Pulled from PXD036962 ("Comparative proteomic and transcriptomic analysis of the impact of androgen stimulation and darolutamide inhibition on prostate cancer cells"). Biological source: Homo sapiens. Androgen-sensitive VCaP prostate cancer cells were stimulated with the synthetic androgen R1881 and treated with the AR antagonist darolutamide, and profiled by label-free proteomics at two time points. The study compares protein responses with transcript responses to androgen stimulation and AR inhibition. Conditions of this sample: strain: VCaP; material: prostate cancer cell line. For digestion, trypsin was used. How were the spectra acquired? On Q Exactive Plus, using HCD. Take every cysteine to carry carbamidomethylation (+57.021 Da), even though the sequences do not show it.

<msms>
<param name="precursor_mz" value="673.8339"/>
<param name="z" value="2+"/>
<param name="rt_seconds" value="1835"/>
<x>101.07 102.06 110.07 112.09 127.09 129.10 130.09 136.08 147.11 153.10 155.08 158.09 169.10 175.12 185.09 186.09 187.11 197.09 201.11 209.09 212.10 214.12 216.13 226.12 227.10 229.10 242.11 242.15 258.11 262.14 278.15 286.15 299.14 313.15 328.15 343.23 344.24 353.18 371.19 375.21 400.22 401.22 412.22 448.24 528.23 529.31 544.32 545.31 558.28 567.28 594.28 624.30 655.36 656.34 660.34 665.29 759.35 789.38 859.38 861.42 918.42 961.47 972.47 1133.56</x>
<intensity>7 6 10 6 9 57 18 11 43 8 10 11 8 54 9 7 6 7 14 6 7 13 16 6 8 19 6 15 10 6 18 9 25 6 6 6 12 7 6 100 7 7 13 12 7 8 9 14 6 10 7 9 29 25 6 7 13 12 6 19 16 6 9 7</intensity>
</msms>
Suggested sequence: VNSKEEN(+0.98)GIPMK (prob. 99%)
PTMs: deamidation on N7
Elemental formula: C56H95N15O21S
Calculated mass: 1345.6548 Da
Precursor error: -1.1 ppm
Intensity explained: 42%
Backbone bonds with an ion: 10 of 11
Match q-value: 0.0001
Source protein: Inorganic pyrophosphatase 2, mitochondrial (PPA2, Q9H2U2)
Residues: 70-81
Species: Homo sapiens
Peak assignments: 102.06 imm. E, 129.10 y1-H2O, 130.09 y1-NH3, 147.11 y1, 197.09 b2-NH3, 214.12 b2, 278.15 y2, 375.21 y3, 412.22 b4-NH3, 545.31 y5, 558.28 b5, 567.28 y10^2, 624.30 y11^2, 660.34 y6, 789.38 y7, 859.38 b8, 918.42 y8, 972.47 b9, 1133.56 y10